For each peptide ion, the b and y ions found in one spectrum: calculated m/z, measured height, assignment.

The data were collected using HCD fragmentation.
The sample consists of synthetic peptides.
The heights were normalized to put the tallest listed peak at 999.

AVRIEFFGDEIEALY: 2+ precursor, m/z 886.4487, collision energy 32
(171.113,15)(b2) (182.081,196)(y1) (295.165,365)(y2) (327.214,91)(b3) (366.202,34)(y3)
(432.242,23)(b7 2+) (440.298,48)(b4) (460.753,9)(b8 2+) (495.245,23)(y4) (518.267,190)(b9 2+)
(569.341,201)(b5) (582.788,676)(b10 2+) (608.329,4)(y5) (639.330,213)(b11 2+) (703.851,243)(b12 2+)
(716.409,203)(b6) (739.370,56)(b13 2+) (863.477,244)(b7) (909.420,15)(y8) (920.499,77)(b8)
(1035.526,272)(b9) (1164.568,999)(b10) (1277.652,251)(b11) (1406.695,307)(b12) (1477.732,427)(b13)
(1590.816,26)(b14)

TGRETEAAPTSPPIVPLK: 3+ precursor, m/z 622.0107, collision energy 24
(147.113,20)(y1) (159.076,3)(b2) (260.197,5)(y2) (315.178,5)(b3) (333.731,15)(y6 2+)
(337.659,7)(b6 2+) (357.250,141)(y3) (373.177,96)(b7 2+) (382.257,247)(y7 2+) (408.696,113)(b8 2+)
(425.773,44)(y8 2+) (444.220,5)(b4) (456.318,15)(y4) (457.222,51)(b9 2+) (507.746,46)(b10 2+)
(524.824,690)(y10 2+) (545.268,9)(b5) (551.262,36)(b11 2+) (560.342,28)(y11 2+) (599.789,5)(b12 2+)
(648.315,7)(b13 2+) (666.455,131)(y6) (674.310,45)(b6) (704.857,13)(b14 2+) (745.348,142)(b7)
(754.391,24)(b15 2+) (763.508,420)(y7) (816.385,999)(b8) (850.540,174)(y8) (951.587,94)(y9)
(1014.485,42)(b10) (1048.640,207)(y10) (1101.517,86)(b11) (1119.677,5)(y11)

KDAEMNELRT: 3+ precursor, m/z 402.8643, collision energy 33
(120.066,508)(y1) (244.129,348)(b2) (276.167,760)(y2) (315.166,223)(b3) (389.251,999)(y3)
(444.209,568)(b4) (518.293,635)(y4) (575.249,168)(b5) (632.336,439)(y5) (689.292,44)(b6)

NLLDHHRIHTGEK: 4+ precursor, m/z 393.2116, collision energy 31
(147.113,535)(y1) (217.616,121)(y4 2+) (228.134,99)(b2) (276.155,111)(y2) (286.145,66)(y5 2+)
(297.156,25)(b5 2+) (326.514,140)(y8 3+) (333.177,294)(y3) (342.687,29)(y6 2+) (365.685,56)(b6 2+)
(372.200,999)(y9 3+) (410.543,610)(y10 3+) (413.223,25)(b10 3+) (420.738,159)(y7 2+) (434.225,343)(y4)
(448.237,593)(y11 3+) (475.244,64)(b12 3+) (485.932,81)(y12 3+) (489.267,902)(y8 2+) (557.797,487)(y9 2+)
(571.283,100)(y5) (615.310,271)(y10 2+) (671.852,78)(y11 2+) (684.367,86)(y6) (712.363,36)(b12 2+)
(840.469,25)(y7) (977.528,64)(y8)

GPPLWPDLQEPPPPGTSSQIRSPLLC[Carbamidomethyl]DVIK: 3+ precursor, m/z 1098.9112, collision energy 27
(147.113,41)(y1) (155.081,48)(b2) (252.134,44)(b3) (359.265,25)(y3) (365.218,106)(b4)
(551.298,439)(b5) (876.461,46)(b8) (984.533,73)(y18 2+) (1004.520,35)(b9) (1033.059,124)(y19 2+)
(1081.586,999)(y20 2+) (1133.563,139)(b10) (1146.107,84)(y21 2+) (1210.136,66)(y22 2+) (1266.678,84)(y23 2+)
(1324.192,36)(y24 2+) (1372.718,779)(y25 2+) (1465.758,51)(y26 2+) (1468.734,27)(b27 2+) (1570.826,69)(y28 2+)

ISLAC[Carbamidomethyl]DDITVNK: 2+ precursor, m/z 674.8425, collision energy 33
(147.113,304)(y1) (201.123,999)(b2) (261.156,600)(y2) (314.207,209)(b3) (360.224,267)(y3)
(385.245,110)(b4) (461.272,587)(y4) (482.724,224)(y8 2+) (518.242,99)(y9 2+) (574.356,182)(y5)
(574.784,92)(y10 2+) (618.300,70)(y11 2+) (660.302,56)(b6) (689.383,168)(y6) (775.329,98)(b7)
(804.410,409)(y7) (888.413,49)(b8) (964.440,755)(y8) (1035.478,816)(y9) (1148.562,243)(y10)
(1235.594,324)(y11)

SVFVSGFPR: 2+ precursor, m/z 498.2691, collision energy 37
(175.119,68)(y1) (187.108,363)(b2) (272.172,102)(y2) (334.176,144)(b3) (419.240,32)(y3)
(433.245,3)(b4) (476.262,177)(y4) (563.294,999)(y5) (577.298,5)(b6) (662.362,408)(y6)
(809.430,572)(y7) (908.499,3)(y8)